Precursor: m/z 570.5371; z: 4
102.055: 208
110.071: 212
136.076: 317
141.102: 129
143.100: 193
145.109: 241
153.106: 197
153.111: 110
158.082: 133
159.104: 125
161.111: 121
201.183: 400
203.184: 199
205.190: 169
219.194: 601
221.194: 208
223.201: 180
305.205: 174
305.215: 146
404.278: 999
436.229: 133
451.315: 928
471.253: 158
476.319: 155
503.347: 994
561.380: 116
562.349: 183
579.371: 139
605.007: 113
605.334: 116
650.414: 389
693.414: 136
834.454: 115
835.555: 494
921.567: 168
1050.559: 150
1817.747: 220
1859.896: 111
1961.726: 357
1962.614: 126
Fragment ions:
451.315 y1 +K[+304.2054]
579.371 y2 +Q
693.414 y3 +N
404.278 b1 +[+304.2054]-V
503.347 b2 +V
650.414 b3 +F
562.349 y2-NH3
102.055 imm(E)
136.076 imm(Y)
305.215 tag ion
Top hit: [+304.2054]-VVFNGDNYDEENQK[+304.2054] - high, 99%
PTMs: an iTRAQ 8-plex tag on the N-terminus and an iTRAQ 8-plex tag on K14
Elemental formula: C85[13C]14H151N25[15N]2O34
Mass error: -5.9 ppm
Explained intensity: 43%
Observed mass: 2278.119 Da
Residues the ladder does not order: N4-E11

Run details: The sample under study is from Phaeodactylum tricornutum. Sample conditions: material: cells; fraction: fraction 2. The spectra were recorded on LTQ Orbitrap Velos.